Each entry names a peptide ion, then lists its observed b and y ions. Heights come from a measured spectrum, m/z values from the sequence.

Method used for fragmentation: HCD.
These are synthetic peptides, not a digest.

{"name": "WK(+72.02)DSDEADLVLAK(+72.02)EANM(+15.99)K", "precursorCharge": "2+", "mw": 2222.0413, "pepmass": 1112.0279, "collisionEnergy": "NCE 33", "moz": [387.203, 479.228, 808.387, 808.396, 879.424, 992.508, 147.113], "i": [100, 67, 58, 58, 58, 51, 50], "ann": ["b2", "y4", "y6", "b13(2+)", "y7", "y8", "y1"]}

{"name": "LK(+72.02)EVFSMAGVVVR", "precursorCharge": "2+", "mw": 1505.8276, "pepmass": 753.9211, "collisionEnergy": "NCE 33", "moz": [1193.635, 965.524, 314.207, 818.455, 443.250, 1064.592, 175.119, 731.423, 529.346, 600.383, 542.318, 373.256], "i": [100, 94, 66, 53, 45, 44, 28, 18, 17, 17, 11, 8], "ann": ["y11", "y9", "b2", "y8", "b3", "y10", "y1", "y7", "y5", "y6", "b4", "y3"]}

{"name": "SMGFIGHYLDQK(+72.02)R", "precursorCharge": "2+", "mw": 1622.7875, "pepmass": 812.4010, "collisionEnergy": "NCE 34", "moz": [1088.548, 894.468, 276.101, 503.294, 1031.527, 731.405, 1201.632, 219.080, 516.267, 618.321, 423.170, 175.119, 1405.722, 544.778, 703.365, 601.320, 730.334, 1121.508, 893.397, 768.885, 674.854, 1006.482, 375.235, 1348.701, 1249.567, 536.254], "i": [100, 58, 43, 38, 32, 31, 29, 20, 17, 17, 16, 15, 14, 14, 11, 9, 9, 6, 5, 5, 4, 4, 3, 3, 2, 2], "ann": ["y8", "y6", "b3", "y3", "y7", "y5", "y9", "b2", "y7(2+)", "y4", "b4", "y1", "y11", "y8(2+)", "y11(2+)", "y9(2+)", "b7", "b10", "b8", "y12(2+)", "y10(2+)", "b9", "y2", "y10", "b11", "b5"]}

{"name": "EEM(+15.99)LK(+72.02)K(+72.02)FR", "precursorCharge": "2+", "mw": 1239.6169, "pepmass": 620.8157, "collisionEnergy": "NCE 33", "moz": [522.303, 722.420, 175.119, 835.504, 322.187, 982.539, 406.128, 259.092, 361.713, 418.255, 491.773], "i": [100, 92, 59, 58, 44, 11, 11, 9, 5, 3, 2], "ann": ["y3", "y4", "y1", "y5", "y2", "y6", "b3", "b2", "y4(2+)", "y5(2+)", "y6(2+)"]}

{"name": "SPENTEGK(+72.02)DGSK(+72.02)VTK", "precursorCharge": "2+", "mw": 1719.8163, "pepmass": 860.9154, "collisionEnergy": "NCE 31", "moz": [817.399, 1063.563, 248.160, 185.092, 691.398, 806.425, 314.135, 1192.606, 428.178, 1293.653, 347.229, 147.113, 1006.542, 1407.696, 547.345, 529.225, 1030.432, 1536.739, 658.268, 634.377, 1174.486, 532.285, 1473.670, 687.805, 1374.602, 915.405, 737.339, 704.352, 1633.792], "i": [100, 64, 46, 41, 36, 33, 32, 28, 28, 27, 23, 21, 19, 18, 13, 12, 9, 8, 8, 8, 7, 3, 3, 2, 2, 1, 1, 1, 1], "ann": ["y14(2+)", "y9", "y2", "b2", "y6", "y7", "b3", "y10", "b4", "y11", "y3", "y1", "y8", "y12", "y4", "b5", "b9", "y13", "b6", "y5", "b11", "y9(2+)", "b13", "b12(2+)", "b12", "b8", "b13(2+)", "y12(2+)", "y14"]}

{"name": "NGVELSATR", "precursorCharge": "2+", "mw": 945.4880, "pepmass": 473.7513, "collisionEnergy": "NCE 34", "moz": [676.362, 175.119, 547.320, 172.072, 434.236, 271.140, 775.431, 832.452, 347.204, 276.167, 400.183], "i": [100, 62, 45, 43, 38, 25, 14, 11, 9, 5, 1], "ann": ["y6", "y1", "y5", "b2", "y4", "b3", "y7", "y8", "y3", "y2", "b4"]}

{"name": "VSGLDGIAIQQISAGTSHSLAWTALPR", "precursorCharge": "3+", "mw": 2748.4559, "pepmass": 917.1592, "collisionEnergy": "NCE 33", "moz": [1554.802, 1054.566, 1396.733, 175.119, 1014.573, 272.172, 1151.632, 1467.770, 1238.664, 743.420, 777.905, 244.129, 834.447, 814.457, 1339.712, 1019.047, 1667.886, 898.476, 557.341, 1139.619, 927.541, 187.108, 1795.945, 1197.132, 962.505, 529.262, 1239.653, 472.240, 357.213, 576.320, 642.346, 385.256], "i": [100, 62, 59, 49, 44, 44, 39, 38, 37, 36, 35, 34, 34, 33, 28, 28, 27, 27, 26, 21, 21, 20, 18, 18, 17, 17, 16, 16, 13, 12, 10, 10], "ann": ["y15", "y20(2+)", "y13", "y1", "y9", "y2", "y10", "y14", "y11", "y6", "y15(2+)", "b3", "y16(2+)", "y7", "y12", "y19(2+)", "y16", "y17(2+)", "y5", "y22(2+)", "y8", "b2", "y17", "y23(2+)", "y18(2+)", "b6", "b25(2+)", "b5", "b4", "y10(2+)", "b7", "y3"]}

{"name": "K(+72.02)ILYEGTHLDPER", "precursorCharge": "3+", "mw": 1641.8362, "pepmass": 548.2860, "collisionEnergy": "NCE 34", "moz": [401.214, 665.325, 175.119, 608.783, 629.325, 924.453, 1053.496, 314.207, 383.696, 516.241, 766.384, 462.730, 527.252, 1216.559, 427.292, 721.867, 867.432, 434.220, 304.162, 315.166], "i": [100, 37, 33, 31, 20, 20, 19, 17, 16, 16, 15, 14, 13, 11, 6, 5, 5, 4, 3, 2], "ann": ["y3", "y11(2+)", "y1", "y10(2+)", "y5", "y8", "y9", "b2", "y6(2+)", "y4", "y6", "y8(2+)", "y9(2+)", "y10", "b3", "y12(2+)", "y7", "y7(2+)", "y2", "y5(2+)"]}

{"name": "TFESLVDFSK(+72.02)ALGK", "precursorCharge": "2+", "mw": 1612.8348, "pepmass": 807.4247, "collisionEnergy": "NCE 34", "moz": [249.123, 937.499, 1036.567, 1236.683, 204.134, 388.255, 822.472, 378.166, 1365.726, 317.218, 147.113, 588.372, 1149.651, 675.404, 465.198], "i": [100, 89, 84, 53, 46, 43, 41, 33, 30, 29, 27, 23, 23, 21, 17], "ann": ["b2", "y8", "y9", "y11", "y2", "y4", "y7", "b3", "y12", "y3", "y1", "y5", "y10", "y6", "b4"]}

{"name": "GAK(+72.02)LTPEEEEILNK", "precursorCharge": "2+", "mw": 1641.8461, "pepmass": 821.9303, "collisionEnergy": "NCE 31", "moz": [329.182, 1100.547, 1201.595, 543.314, 1314.679, 261.156, 442.266, 374.240, 487.324, 129.066, 147.113, 385.208, 616.366, 874.452, 550.777, 745.409, 1003.494, 601.301, 748.878, 640.366, 1156.537, 691.856, 898.452, 757.901, 1027.494, 1514.795, 502.251, 1382.705, 635.314, 1269.621], "i": [100, 46, 22, 13, 10, 10, 9, 9, 7, 7, 5, 4, 4, 4, 3, 3, 2, 2, 1, 1, 1, 1, 1, 1, 1, 1, 1, 1, 1, 1], "ann": ["b3", "y9", "y10", "b5", "y11", "y2", "b4", "y3", "y4", "b2", "y1", "b7(2+)", "y5", "y7", "y9(2+)", "y6", "y8", "y10(2+)", "b13(2+)", "b6", "b10", "b12(2+)", "b8", "y12(2+)", "b9", "y12", "y8(2+)", "b12", "b11(2+)", "b11"]}

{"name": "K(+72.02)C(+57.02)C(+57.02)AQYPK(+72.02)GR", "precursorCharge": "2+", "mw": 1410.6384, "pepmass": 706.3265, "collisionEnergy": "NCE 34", "moz": [529.309, 692.373, 891.468, 175.119, 820.431, 232.140, 432.257], "i": [100, 51, 45, 34, 30, 14, 5], "ann": ["y4", "y5", "y7", "y1", "y6", "y2", "y3"]}

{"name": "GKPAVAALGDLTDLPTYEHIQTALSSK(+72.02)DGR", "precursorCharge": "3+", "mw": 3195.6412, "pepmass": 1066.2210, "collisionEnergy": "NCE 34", "moz": [1134.575, 937.966, 232.140, 1006.516, 1247.659, 1874.924, 1384.718, 994.508, 905.469, 721.348, 1245.111, 186.124, 834.432, 1372.691, 524.319, 175.119, 1337.172, 708.440, 1301.653, 1513.760, 453.282, 1102.545, 692.863, 595.356, 757.384, 354.214, 1777.871, 1209.647, 634.315, 838.916, 880.489, 283.176, 1676.824, 547.283], "i": [100, 60, 60, 52, 51, 51, 51, 41, 40, 34, 34, 31, 27, 24, 24, 23, 21, 21, 21, 18, 17, 17, 15, 14, 13, 12, 10, 10, 10, 9, 8, 8, 8, 6], "ann": ["y10", "y16(2+)", "y2", "y9", "y11", "y16", "y12", "y17(2+)", "y8", "y6", "y22(2+)", "b2", "y7", "y25(2+)", "b6", "y1", "y24(2+)", "b8", "y23(2+)", "y13", "b5", "y19(2+)", "y12(2+)", "b7", "y13(2+)", "b4", "y15", "b13", "y5", "y14(2+)", "b10", "b3", "y14", "y4"]}

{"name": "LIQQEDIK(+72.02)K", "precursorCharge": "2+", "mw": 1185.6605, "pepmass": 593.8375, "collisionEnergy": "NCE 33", "moz": [347.229, 960.500, 832.441, 704.383, 575.340, 460.313, 227.175, 147.113, 355.234, 1073.584, 480.753, 840.446, 727.362, 537.295], "i": [100, 84, 67, 63, 48, 45, 39, 34, 18, 16, 6, 5, 5, 4], "ann": ["y2", "y7", "y6", "y5", "y4", "y3", "b2", "y1", "b3", "y8", "y7(2+)", "b7", "b6", "y8(2+)"]}

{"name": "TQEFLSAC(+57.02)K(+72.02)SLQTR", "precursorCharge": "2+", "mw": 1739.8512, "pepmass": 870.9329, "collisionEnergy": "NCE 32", "moz": [175.119, 230.114, 359.156, 1224.557, 561.782, 276.167, 604.341, 506.225, 804.457, 619.309, 777.378, 517.309, 1639.811, 706.341], "i": [100, 54, 36, 27, 23, 20, 18, 12, 7, 4, 3, 2, 1, 1], "ann": ["y1", "b2", "b3", "b10", "y9(2+)", "y2", "y5", "b4", "y6", "b5", "b7", "y4", "y13", "b6"]}